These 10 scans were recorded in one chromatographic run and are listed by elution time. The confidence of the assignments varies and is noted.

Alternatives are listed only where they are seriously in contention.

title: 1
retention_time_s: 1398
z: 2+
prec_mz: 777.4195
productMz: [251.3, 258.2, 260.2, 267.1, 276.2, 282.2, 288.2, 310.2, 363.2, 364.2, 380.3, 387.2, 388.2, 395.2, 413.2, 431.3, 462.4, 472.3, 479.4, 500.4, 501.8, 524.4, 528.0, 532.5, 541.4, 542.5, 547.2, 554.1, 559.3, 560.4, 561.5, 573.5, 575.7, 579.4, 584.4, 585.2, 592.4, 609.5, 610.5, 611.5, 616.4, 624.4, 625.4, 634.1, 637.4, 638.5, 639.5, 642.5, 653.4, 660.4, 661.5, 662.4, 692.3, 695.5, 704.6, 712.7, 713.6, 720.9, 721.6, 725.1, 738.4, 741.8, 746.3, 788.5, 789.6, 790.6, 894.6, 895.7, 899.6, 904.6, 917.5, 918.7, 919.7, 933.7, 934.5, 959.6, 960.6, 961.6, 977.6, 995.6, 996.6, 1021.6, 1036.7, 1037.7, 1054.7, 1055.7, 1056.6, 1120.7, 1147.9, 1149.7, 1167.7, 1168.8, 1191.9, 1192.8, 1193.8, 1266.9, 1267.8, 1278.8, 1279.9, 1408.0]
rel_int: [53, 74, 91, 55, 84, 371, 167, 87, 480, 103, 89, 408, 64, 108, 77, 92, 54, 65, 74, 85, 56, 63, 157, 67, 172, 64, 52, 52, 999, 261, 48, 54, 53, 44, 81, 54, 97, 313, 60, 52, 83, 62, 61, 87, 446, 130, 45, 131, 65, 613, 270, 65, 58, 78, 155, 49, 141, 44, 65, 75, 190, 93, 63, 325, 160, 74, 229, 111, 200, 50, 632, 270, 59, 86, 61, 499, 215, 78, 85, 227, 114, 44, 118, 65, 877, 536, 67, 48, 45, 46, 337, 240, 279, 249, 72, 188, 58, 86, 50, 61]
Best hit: LC[+71.0371]VLHEKTPVSEK [0.90]
Elemental formula: C68H116N18O21S
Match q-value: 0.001
Measured neutral mass: 1552.824 Da
Peaks accounted for:
| m/z | ion |
|---|---|
| 258.2 | y2-H2O+ |
| 260.2 | a2+ |
| 276.2 | y2+ |
| 288.2 | b2+ |
| 363.2 | y3+ |
| 364.2 | y3+ iso1 |
| 387.2 | b3+ |
| 388.2 | b3+ iso1 |
| 462.4 | y4+ |
| 472.3 | a4+ |
| 500.4 | b4+ |
| 528.0 | y9++ |
| 541.4 | y5-H2O+ |
| 542.5 | y5-H2O+ iso1 |
| 559.3 | y5+ |
| 560.4 | y5+ iso1 |
| 584.4 | y10++ |
| 609.5 | a5+ |
| 634.1 | y11++ |
| 637.4 | b5+ |
| 638.5 | b5+ iso1 |
| 642.5 | y6-H2O+ |
| 660.4 | y6+ |
| 661.5 | y6+ iso1 |
| 704.6 | b12++ |
| 788.5 | y7+ |
| 789.6 | y7+ iso1 |
| 894.6 | b7+ |
| 895.7 | b7+ iso1 |
| 899.6 | y8-H2O+ |
| 917.5 | y8+ |
| 918.7 | y8+ iso1 |
| 977.6 | b8-H2O+ |
| 995.6 | b8+ |
| 996.6 | b8+ iso1 |
| 1036.7 | y9-H2O+ |
| 1054.7 | y9+ |
| 1055.7 | y9+ iso1 |
| 1149.7 | y10-H2O+ |
| 1167.7 | y10+ |
| 1168.8 | y10+ iso1 |
| 1191.9 | b10+ |
| 1192.8 | b10+ iso1 |
| 1266.9 | y11+ |
| 1267.8 | y11+ iso1 |
| 1278.8 | b11+ |
| 1279.9 | b11+ iso1 |

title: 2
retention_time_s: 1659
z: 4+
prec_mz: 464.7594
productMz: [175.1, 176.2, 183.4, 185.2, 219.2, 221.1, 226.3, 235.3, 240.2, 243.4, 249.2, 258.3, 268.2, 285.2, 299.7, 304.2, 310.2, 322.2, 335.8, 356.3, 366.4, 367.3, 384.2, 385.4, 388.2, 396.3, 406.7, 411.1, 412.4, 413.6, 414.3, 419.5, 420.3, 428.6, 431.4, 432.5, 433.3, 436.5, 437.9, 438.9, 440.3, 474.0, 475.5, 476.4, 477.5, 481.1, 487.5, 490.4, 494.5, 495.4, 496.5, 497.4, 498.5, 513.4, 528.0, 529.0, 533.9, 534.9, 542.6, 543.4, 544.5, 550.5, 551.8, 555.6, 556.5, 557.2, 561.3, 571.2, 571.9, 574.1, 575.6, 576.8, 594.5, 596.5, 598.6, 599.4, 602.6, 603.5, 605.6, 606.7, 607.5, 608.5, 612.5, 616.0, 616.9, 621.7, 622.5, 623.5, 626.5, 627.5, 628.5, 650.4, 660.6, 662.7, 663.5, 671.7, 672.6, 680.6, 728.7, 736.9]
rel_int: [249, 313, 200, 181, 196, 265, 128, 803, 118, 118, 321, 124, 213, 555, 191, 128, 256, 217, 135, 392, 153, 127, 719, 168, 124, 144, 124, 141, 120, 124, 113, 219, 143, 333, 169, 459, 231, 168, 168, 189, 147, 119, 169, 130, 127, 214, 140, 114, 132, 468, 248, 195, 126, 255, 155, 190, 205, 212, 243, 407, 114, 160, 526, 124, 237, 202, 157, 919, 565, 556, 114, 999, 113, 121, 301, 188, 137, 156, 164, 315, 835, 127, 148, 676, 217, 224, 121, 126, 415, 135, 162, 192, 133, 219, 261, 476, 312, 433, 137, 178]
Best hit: unassigned
Measured neutral mass: 1855.008 Da

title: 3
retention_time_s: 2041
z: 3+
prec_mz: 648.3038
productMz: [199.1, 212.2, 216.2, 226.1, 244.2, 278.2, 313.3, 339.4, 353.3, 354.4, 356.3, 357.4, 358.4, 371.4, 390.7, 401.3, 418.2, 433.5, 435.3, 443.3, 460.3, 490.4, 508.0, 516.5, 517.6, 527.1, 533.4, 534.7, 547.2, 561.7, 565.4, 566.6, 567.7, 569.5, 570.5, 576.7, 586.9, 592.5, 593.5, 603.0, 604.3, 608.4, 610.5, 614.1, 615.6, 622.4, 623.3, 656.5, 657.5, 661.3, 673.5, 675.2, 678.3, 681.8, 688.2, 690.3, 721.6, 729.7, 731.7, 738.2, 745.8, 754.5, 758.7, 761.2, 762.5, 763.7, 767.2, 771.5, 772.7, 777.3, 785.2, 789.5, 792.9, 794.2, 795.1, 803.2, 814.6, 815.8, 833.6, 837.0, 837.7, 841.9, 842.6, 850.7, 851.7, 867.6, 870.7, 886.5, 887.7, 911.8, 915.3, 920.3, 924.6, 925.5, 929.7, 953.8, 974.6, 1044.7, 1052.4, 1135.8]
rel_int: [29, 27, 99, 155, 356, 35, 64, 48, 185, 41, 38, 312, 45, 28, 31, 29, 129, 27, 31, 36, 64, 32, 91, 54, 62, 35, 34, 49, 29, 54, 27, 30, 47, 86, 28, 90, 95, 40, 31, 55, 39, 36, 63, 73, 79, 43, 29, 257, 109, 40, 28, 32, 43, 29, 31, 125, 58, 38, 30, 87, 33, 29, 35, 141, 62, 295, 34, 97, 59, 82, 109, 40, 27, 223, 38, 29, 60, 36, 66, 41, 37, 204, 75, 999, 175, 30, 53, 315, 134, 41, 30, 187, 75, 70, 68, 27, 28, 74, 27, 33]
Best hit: NEC[+71.0371]FLNHKDDSPDLPK [0.70]
Measured neutral mass: 1941.890 Da
Peaks accounted for:
| m/z | ion |
|---|---|
| 216.2 | a2+ |
| 226.1 | b2-H2O+ |
| 244.2 | b2+ or y2+ |
| 353.3 | b8+++ |
| 357.4 | y3+ |
| 358.4 | y3+ iso1 |
| 418.2 | b3+ |
| 508.0 | y9++ |
| 569.5 | y5+ |
| 570.5 | y5+ iso1 |
| 576.7 | y10++ |
| 586.9 | b9++ |
| 656.5 | y6+ |
| 657.5 | y6+ iso1 |
| 661.3 | b5-NH3+ |
| 678.3 | b5+ |
| 690.3 | y12++ |
| 763.7 | y13++ |
| 771.5 | y7+ |
| 794.2 | b13++ |
| 850.7 | y14++ or b14++ |
| 886.5 | y8+ |
| 887.7 | y8+ iso1 |

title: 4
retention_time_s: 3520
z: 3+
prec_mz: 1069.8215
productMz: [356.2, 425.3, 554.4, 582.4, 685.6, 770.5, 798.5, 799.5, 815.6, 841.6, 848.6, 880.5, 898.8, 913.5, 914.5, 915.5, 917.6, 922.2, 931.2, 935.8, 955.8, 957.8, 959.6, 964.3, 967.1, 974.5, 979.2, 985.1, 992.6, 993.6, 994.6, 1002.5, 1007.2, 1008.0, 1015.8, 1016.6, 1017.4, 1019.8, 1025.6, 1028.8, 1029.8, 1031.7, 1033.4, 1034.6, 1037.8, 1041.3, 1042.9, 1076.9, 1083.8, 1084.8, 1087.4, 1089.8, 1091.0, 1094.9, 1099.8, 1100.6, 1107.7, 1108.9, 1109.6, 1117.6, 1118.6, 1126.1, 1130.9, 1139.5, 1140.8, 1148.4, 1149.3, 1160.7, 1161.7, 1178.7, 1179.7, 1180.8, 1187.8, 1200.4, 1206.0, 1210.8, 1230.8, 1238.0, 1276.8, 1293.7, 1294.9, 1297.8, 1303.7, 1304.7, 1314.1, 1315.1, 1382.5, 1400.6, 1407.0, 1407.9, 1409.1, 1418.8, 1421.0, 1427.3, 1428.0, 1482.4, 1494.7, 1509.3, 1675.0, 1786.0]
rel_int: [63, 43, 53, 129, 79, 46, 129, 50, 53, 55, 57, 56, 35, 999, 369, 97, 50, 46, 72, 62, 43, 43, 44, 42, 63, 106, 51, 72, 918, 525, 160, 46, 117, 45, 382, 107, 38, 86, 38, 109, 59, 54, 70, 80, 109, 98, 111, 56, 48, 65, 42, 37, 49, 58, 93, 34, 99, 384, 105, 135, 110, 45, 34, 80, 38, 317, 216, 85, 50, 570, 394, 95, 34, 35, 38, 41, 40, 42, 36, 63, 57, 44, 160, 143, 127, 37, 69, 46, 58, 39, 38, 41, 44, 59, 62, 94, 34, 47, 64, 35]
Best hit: no confident match
Measured neutral mass: 3206.443 Da

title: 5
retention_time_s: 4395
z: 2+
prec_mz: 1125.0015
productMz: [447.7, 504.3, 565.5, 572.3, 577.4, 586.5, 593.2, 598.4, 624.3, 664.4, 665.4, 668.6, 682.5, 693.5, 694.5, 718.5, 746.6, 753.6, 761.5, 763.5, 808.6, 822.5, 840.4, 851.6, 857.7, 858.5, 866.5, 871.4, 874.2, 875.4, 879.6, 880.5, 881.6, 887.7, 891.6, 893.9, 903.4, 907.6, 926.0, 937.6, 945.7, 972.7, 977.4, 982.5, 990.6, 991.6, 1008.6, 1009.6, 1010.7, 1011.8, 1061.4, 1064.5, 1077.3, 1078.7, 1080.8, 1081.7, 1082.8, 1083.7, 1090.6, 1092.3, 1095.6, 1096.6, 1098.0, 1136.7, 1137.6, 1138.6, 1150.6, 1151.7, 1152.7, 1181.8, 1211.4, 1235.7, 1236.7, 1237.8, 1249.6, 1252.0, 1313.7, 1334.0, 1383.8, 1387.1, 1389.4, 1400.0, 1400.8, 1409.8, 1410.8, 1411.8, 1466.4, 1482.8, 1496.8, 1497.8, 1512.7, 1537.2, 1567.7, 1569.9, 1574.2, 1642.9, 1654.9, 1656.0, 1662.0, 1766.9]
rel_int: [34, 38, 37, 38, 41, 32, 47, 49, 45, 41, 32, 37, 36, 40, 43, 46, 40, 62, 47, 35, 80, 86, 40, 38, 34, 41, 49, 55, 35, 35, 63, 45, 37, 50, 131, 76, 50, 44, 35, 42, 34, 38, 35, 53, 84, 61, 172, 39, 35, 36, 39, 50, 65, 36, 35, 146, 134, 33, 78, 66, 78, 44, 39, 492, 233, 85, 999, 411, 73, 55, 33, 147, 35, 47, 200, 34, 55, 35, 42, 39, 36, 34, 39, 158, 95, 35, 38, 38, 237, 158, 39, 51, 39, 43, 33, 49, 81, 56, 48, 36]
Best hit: unassigned
Measured neutral mass: 2247.988 Da

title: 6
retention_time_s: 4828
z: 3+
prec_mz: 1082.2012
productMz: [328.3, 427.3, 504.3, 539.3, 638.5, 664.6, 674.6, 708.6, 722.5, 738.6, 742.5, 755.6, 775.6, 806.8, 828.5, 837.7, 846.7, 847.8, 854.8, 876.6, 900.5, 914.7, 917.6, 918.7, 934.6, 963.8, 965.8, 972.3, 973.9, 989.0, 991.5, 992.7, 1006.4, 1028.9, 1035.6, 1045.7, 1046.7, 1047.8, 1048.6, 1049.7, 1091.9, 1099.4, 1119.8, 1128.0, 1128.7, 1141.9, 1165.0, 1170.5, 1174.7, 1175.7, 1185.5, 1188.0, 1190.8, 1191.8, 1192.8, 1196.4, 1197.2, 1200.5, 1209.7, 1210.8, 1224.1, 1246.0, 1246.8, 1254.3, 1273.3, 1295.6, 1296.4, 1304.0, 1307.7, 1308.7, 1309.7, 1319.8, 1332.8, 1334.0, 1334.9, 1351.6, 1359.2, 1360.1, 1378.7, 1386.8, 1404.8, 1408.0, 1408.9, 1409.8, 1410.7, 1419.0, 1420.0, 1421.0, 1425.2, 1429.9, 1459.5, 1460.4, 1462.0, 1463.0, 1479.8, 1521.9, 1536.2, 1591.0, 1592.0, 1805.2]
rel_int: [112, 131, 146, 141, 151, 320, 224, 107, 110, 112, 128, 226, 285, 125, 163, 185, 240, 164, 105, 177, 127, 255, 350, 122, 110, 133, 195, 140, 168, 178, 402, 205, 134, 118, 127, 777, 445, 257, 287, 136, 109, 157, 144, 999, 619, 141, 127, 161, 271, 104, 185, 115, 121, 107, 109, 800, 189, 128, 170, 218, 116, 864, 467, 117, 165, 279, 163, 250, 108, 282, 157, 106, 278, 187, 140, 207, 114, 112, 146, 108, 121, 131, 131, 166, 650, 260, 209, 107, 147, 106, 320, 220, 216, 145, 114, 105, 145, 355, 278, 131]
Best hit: DLVVTQVVHGAALDVDEEGTEGAAATGISIER + a sodium ion in place of a proton (+21.982 Da) (site open) [0.90]
Protein match: Uncharacterized protein (LOC101116892, A0AC11BCX1)
Location: 404-435
Measured neutral mass: 3243.582 Da
Peaks accounted for:
| m/z | ion |
|---|---|
| 328.3 | b3+ |
| 427.3 | b4+ |
| 504.3 | y4+ |
| 638.5 | b6-H2O+ or y13++ |
| 674.6 | y6+ |
| 755.6 | b7+ |
| 775.6 | y7+ |
| 846.7 | y8+ |
| 847.8 | y8+ iso1 |
| 854.8 | b8+ |
| 917.6 | y9+ |
| 918.7 | y9+ iso1 |
| 991.5 | b9+ |
| 1006.4 | y30+++ |
| 1045.7 | y11+ |
| 1046.7 | y11+ iso1 |
| 1048.6 | b10+ |
| 1049.7 | b10+ iso1 |
| 1099.4 | y22++ |
| 1119.8 | b11+ |
| 1128.0 | y23++ |
| 1165.0 | b23++ |
| 1174.7 | y12+ |
| 1175.7 | y12+ iso1 |
| 1190.8 | b12+ |
| 1191.8 | b12+ iso1 |
| 1196.4 | y24++ |
| 1200.5 | b24++ |
| 1246.0 | y25++ |
| 1295.6 | y26++ |
| 1304.0 | b13+ |
| 1332.8 | y14+ |
| 1359.2 | y27++ |
| 1409.8 | y28++ |
| 1459.5 | y29++ |
| 1462.0 | y15+ |
| 1463.0 | y15+ iso1 |
| 1521.9 | b15-H2O+ |
| 1536.2 | b31++ |
| 1591.0 | y16+ |
| 1592.0 | y16+ iso1 |

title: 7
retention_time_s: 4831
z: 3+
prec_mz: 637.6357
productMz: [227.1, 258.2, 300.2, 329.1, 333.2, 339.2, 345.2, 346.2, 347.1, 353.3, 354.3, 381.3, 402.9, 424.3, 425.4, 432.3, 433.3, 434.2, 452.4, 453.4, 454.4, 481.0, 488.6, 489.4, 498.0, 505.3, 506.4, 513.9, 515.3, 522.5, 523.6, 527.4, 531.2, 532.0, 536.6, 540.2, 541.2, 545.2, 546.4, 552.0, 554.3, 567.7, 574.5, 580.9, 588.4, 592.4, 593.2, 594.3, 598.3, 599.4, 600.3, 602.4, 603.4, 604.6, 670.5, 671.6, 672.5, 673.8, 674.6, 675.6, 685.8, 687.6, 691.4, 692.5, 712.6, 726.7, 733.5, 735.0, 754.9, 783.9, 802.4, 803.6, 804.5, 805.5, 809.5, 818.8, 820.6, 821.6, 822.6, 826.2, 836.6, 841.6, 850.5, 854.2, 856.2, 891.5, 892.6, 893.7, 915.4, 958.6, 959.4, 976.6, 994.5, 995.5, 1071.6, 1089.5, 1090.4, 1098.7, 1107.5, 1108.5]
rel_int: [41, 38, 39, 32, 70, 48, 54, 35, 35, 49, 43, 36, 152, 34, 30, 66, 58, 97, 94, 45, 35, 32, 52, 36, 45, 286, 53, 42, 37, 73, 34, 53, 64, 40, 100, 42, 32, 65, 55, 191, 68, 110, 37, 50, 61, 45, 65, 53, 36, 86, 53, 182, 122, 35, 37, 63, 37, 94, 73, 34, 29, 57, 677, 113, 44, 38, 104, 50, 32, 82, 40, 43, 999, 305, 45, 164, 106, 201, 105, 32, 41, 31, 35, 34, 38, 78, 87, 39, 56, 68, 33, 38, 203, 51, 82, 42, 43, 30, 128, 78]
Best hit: SSTPN[+0.9840]GYDNGIIWATWK [0.70] / SSTPNGYDN[+0.9840]GIIWATWK [0.25]
Same sequence; the site is what is uncertain.
Measured neutral mass: 1909.885 Da
Peaks accounted for (top candidate):
| m/z | ion |
|---|---|
| 333.2 | y2+ |
| 402.9 | y6++ |
| 434.2 | y3+ |
| 505.3 | y4+ |
| 506.4 | y4+ iso1 |
| 602.4 | y10++ |
| 691.4 | y5+ |
| 692.5 | y5+ iso1 |
| 804.5 | y6+ |
| 805.5 | y6+ iso1 |
| 818.8 | y14++ |
| 994.5 | b10+ |
| 995.5 | b10+ iso1 |
| 1107.5 | b11+ |
| 1108.5 | b11+ iso1 |

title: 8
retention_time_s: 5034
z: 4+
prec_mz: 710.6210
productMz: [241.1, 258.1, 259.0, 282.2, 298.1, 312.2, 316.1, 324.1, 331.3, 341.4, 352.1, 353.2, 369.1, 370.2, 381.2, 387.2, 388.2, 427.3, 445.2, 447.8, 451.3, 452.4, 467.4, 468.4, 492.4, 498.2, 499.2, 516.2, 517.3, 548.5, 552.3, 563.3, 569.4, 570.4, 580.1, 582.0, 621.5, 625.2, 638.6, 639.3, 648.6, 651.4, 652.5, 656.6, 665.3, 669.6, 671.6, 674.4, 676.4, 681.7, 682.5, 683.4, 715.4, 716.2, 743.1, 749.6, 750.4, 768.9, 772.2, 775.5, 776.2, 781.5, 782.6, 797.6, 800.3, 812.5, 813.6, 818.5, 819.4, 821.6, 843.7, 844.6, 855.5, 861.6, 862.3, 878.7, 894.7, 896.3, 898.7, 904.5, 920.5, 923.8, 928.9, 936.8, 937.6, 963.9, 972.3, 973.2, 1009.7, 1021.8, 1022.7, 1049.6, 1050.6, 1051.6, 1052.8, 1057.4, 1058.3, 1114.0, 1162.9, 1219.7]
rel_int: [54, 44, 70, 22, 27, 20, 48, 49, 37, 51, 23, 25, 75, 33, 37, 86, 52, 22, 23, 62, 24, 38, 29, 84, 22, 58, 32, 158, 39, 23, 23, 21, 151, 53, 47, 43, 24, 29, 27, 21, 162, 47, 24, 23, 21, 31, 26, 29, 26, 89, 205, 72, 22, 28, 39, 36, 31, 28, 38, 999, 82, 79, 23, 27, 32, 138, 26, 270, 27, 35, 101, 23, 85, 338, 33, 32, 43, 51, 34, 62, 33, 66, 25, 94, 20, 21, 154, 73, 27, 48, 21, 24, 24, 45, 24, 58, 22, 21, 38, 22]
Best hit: AGEEEPLAVAWSTNRFADLVLTHVGR via the M+1 peak [0.90] / AGEEEPLAVAWSTN[+0.9840]RFADLVLTHVGR [0.10]
Deamidation and a 13C precursor both add about 1 Da.
Elemental formula: C126H196N36O39
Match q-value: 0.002
Measured neutral mass: 2838.455 Da (M+1 peak)
Peaks accounted for (top candidate):
| m/z | ion |
|---|---|
| 258.1 | b3+ |
| 331.3 | y3+ |
| 387.2 | b4+ |
| 468.4 | y4+ |
| 498.2 | b5-H2O+ |
| 516.2 | b5+ |
| 517.3 | b5+ iso1 |
| 569.4 | y5+ |
| 570.4 | y5+ iso1 |
| 648.6 | y17+++ |
| 681.7 | y18+++ |
| 682.5 | y6+ |
| 683.4 | y6+ iso1 |
| 775.5 | y21+++ |
| 781.5 | y7+ |
| 782.6 | y7+ iso1 |
| 812.5 | y22-H2O+++ or y22-NH3+++ |
| 818.5 | y22+++ |
| 843.7 | y15++ |
| 855.5 | y23-H2O+++ or y23-NH3+++ |
| 861.6 | y23+++ |
| 894.7 | y8+ |
| 936.8 | y16++ |
| 972.3 | y17++ |
| 1009.7 | y9+ |

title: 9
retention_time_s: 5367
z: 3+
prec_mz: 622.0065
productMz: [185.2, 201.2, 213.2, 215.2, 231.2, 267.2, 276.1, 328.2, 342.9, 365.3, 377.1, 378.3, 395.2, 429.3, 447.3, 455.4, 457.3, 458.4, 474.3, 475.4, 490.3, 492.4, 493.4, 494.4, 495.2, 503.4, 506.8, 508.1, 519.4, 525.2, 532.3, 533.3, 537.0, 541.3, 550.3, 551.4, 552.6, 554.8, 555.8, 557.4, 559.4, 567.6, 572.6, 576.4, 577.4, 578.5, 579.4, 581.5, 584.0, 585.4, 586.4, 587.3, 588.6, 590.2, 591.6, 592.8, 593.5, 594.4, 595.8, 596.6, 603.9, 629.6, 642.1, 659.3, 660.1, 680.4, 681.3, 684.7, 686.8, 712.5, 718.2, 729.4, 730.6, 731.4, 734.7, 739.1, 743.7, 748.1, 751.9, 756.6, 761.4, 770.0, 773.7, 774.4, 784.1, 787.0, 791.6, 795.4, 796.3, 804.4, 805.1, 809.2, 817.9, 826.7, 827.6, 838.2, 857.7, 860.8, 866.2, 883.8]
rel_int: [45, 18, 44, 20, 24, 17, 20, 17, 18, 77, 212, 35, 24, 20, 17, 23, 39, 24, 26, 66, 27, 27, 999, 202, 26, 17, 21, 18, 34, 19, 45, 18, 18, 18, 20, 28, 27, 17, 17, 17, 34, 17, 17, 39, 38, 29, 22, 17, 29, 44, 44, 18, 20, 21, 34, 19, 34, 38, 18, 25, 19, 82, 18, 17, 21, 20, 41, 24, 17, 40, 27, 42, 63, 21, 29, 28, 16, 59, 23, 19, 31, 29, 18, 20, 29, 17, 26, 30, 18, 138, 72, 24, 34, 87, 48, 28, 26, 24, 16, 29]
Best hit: unidentified
Measured neutral mass: 1862.998 Da

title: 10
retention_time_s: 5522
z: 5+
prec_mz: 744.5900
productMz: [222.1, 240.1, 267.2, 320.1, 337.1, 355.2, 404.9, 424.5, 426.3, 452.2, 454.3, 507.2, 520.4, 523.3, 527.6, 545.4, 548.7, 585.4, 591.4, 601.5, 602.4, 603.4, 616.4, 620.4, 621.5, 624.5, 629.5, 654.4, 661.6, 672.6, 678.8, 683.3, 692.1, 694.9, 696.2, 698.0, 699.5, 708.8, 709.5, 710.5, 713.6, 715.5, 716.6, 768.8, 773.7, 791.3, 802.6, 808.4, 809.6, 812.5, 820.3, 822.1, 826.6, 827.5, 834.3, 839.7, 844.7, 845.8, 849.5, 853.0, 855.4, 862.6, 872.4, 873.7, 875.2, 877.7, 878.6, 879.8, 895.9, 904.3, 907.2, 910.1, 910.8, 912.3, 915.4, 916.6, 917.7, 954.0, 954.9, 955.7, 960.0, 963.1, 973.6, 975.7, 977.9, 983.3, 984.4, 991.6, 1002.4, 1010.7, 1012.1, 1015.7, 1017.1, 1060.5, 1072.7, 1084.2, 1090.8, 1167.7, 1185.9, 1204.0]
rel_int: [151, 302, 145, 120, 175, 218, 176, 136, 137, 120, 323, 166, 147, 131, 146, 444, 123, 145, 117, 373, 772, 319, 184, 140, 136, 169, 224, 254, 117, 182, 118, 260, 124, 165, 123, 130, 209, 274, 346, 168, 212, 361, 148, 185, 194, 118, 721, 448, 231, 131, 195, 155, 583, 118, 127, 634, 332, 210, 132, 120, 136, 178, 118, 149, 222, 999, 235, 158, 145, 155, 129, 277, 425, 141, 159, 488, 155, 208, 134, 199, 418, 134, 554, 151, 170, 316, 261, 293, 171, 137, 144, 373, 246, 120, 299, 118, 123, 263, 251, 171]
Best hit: EKDVSLTAFVLIALHEAKDIC[+57.0215]EAQVNSLGPSITK plus a sodium ion in place of a proton (+21.982 Da), site not determined [0.40]
Measured neutral mass: 3717.914 Da
Peaks accounted for:
| m/z | ion |
|---|---|
| 454.3 | b4-H2O+ |
| 545.4 | y5+ |
| 585.4 | y6-NH3+ |
| 602.4 | y6+ |
| 603.4 | y6+ iso1 |
| 654.4 | b6-H2O+ |
| 715.5 | y7+ |
| 716.6 | y7+ iso1 |
| 802.6 | y8+ |
| 839.7 | y23+++ |
| 916.6 | y9+ |
| 917.7 | y9+ iso1 |
| 973.6 | b9-H2O+ or b26+++ |
| 983.3 | y27+++ or b18++ |
| 991.6 | b9+ |
| 1015.7 | y10+ |

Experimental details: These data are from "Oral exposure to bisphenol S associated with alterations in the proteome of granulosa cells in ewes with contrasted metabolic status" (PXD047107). Sample species: Ovis aries. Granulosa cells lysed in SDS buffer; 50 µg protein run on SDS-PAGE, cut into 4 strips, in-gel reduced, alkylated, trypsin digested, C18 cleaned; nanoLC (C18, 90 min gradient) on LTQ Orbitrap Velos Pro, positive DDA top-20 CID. Sample details: strain: Ile-de-France; material: granulosa cells from preovulatory follicles; fraction: gel band 1. Proteolysis: trypsin. The mass spectrometer used for acquisition was LTQ Orbitrap Velos. Fragment masses are of low resolution, good to about 0.5 m/z.